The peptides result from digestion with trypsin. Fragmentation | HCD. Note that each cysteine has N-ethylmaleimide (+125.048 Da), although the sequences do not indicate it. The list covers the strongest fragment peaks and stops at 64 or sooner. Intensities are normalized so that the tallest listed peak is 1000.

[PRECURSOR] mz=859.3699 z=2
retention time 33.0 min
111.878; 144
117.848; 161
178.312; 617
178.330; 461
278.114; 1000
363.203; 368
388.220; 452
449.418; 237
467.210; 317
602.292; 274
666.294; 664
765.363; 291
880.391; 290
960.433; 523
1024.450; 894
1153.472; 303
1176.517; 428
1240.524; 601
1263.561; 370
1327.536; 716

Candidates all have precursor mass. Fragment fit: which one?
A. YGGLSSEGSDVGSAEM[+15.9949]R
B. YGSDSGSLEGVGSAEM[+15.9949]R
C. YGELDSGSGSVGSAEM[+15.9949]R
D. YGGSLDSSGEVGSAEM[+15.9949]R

A
Compare the matched b and y ions: 8 for A, 2 for B, 2 for C and 4 for D.

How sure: firm
Identified fragments:
278.114 b(3)
1024.450 y(10)
1327.536 y(13)
666.294 y(6)
1240.524 y(12)
1176.517 y(12)-CH4SO
1263.561 y(13)-CH4SO
1153.472 y(11)
765.363 y(7)
880.391 y(8)
602.292 y(6)-CH4SO